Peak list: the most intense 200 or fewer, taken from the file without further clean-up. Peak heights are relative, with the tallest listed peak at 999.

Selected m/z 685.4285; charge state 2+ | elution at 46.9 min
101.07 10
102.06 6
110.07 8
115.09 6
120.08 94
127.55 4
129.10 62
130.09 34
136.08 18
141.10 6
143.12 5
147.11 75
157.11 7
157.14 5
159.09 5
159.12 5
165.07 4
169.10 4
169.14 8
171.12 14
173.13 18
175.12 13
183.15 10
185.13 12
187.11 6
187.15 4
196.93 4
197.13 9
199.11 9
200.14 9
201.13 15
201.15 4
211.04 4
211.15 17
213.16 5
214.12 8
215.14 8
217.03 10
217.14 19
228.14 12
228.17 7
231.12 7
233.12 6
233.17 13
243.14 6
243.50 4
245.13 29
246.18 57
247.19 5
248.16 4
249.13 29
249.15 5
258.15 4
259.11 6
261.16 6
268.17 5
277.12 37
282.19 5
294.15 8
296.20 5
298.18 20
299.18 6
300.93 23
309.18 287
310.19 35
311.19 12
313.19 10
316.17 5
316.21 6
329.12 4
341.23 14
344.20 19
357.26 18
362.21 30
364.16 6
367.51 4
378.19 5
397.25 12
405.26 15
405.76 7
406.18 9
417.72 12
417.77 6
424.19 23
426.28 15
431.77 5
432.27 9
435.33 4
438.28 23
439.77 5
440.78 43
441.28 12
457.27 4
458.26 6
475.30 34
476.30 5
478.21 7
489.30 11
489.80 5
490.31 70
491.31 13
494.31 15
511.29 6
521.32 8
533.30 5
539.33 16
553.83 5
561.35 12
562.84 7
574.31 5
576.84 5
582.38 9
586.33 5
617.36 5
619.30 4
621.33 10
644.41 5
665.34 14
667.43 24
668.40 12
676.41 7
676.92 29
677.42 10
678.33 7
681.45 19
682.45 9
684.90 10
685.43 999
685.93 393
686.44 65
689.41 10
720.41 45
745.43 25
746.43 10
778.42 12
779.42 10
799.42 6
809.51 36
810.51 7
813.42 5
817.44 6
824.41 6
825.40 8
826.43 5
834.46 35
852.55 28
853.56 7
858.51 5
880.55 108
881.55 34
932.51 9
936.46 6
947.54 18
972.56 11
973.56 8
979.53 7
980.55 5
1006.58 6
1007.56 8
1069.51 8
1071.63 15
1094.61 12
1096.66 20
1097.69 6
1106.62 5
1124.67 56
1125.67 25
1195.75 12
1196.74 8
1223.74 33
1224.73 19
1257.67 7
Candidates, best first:
- RLAQLVQAPFVK 0.99
Mods: none
Molecular formula: C64H108N18O15
Precursor mass error: +13.3 ppm
Protein match: ATP-dependent protease ATPase subunit HslU (hslU, A0AAW9K418)
Measured neutral mass: 1368.842 Da
What each peak is:
| m/z | ion |
|---|---|
| 685.43 | p(2+) |
| 685.93 | p(2+)+i |
| 880.55 | b(8) |
| 120.08 | imm(F) |
| 147.11 | y(1) |
| 490.31 | y(4) |
| 686.44 | p(2+)+2i |
| 129.10 | y(1)-18 |
| 246.18 | y(2) |
| 1124.67 | b(10) |
| 440.78 | b(8)(2+) |
| 809.51 | b(7) |
| 881.55 | b(8)+i |
| 130.09 | y(1)-17 |
| 1223.74 | b(11) |
| 676.92 | p-17(2+) |
| 852.55 | a(8) |
| 1125.67 | b(10)+i |
| 681.45 | b(6) |
| 344.20 | internal PFV |
| 1224.73 | b(11)+i |
| 405.26 | b(7)(2+) |
| 426.28 | internal LAQL |
| 491.31 | y(4)+i |
| 561.35 | y(5) |
| 441.28 | b(8)(2+)+i |
| 1195.75 | a(11) |
| 489.30 | b(9)(2+) |
| 313.19 | internal LAQ |
| 101.07 | imm(Q) |
| 677.42 | p-17(2+)+i |
| 689.41 | y(6) |
| 582.38 | b(5) |
| 682.45 | b(6)+i |
| 432.27 | b(8)-17(2+) |
| 228.17 | y(2)-18 |
| 405.76 | b(7)(2+)+i |
| 562.84 | b(10)(2+) |
| 810.51 | b(7)+i |
| 853.56 | a(8)+i |
| 247.19 | y(2)+i |
| 489.80 | b(9)(2+)+i |
| 431.77 | b(8)-18(2+) |
| 553.83 | b(10)-18(2+) |

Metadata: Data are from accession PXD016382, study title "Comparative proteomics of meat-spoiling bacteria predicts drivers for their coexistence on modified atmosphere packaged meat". The sample: material: bacterial cells; medium: meat simulation medium; time: exponential growth phase. Digestion enzyme: trypsin. Mass spectrometer Q Exactive HF-X, fragmentation HCD.